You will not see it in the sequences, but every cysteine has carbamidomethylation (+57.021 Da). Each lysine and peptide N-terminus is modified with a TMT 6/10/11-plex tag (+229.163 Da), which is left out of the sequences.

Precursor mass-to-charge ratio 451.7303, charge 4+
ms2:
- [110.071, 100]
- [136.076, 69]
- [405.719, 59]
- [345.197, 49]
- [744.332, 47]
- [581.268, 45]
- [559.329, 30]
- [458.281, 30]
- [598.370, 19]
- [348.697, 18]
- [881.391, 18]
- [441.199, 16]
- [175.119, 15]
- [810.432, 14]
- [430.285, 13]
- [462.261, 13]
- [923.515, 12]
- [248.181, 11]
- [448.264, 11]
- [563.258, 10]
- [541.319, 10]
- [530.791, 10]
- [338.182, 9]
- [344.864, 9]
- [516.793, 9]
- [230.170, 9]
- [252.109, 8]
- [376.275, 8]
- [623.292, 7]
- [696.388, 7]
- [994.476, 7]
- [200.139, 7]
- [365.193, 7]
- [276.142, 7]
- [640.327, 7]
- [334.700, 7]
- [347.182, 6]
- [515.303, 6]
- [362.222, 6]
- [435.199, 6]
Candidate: DITHNIHYENYR (99%)
Formula: C77[13C]4H119N22[15N]O24 | Matched intensity: 85% | Neutral mass: 1802.892 Da
Assigned peaks:
110.07  immonium H
136.08  immonium Y
175.12  y1
230.17  cleaved tag
252.11  internal-HN
338.18  y2
345.20  b1
348.70  b4^2+
365.19  internal-HNI
405.72  b5^2+
430.29  a2
435.20  y3-17
441.20  y6^2+
458.28  b2
462.26  b6^2+
530.79  b7^2+
541.32  b3-18
559.33  b3
563.26  y4-18
581.27  y4
623.29  y9^2+
696.39  b4
744.33  y5
810.43  b5
881.39  y6
923.52  b6
994.48  y7

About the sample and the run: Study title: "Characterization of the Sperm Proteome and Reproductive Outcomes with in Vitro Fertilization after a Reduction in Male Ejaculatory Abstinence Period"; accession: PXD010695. Source species: Homo sapiens. Digestion was done with trypsin. Acquired on Orbitrap Fusion with HCD.